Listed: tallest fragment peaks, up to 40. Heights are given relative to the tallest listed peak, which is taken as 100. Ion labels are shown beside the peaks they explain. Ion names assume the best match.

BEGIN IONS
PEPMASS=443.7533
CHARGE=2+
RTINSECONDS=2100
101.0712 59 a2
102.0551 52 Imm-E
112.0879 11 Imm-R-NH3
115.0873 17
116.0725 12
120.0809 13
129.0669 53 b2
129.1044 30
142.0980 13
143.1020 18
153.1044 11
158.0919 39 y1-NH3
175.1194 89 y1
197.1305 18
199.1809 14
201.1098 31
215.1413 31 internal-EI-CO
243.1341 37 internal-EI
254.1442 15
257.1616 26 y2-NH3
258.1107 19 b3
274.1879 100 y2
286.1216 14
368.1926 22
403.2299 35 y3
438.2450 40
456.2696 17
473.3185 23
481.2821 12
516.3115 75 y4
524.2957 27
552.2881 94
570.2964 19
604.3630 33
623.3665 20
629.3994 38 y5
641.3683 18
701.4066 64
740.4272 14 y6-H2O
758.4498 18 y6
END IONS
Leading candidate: GAEIIEVR (99%)
Mods: none | Formula: C38H67N11O13 | Precursor mass error: +0.1 ppm | Intensity explained: 54% | Source protein: Malate dehydrogenase (mdh, Q8NN33) | Organism: Corynebacterium glutamicum | Precursor neutral mass: 885.492 Da | Order taken from the database: G1-A2

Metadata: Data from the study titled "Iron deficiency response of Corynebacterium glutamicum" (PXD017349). Species: Corynebacterium glutamicum ATCC 13032. Experimental condition: strain: ATCC 13032; genotype: wild type; material: cells; medium: glucose minimal medium; time: late exponential phase; treatment: regular iron; dose: 36 µM iron. The protease here was trypsin. These spectra were measured on TripleTOF 6600.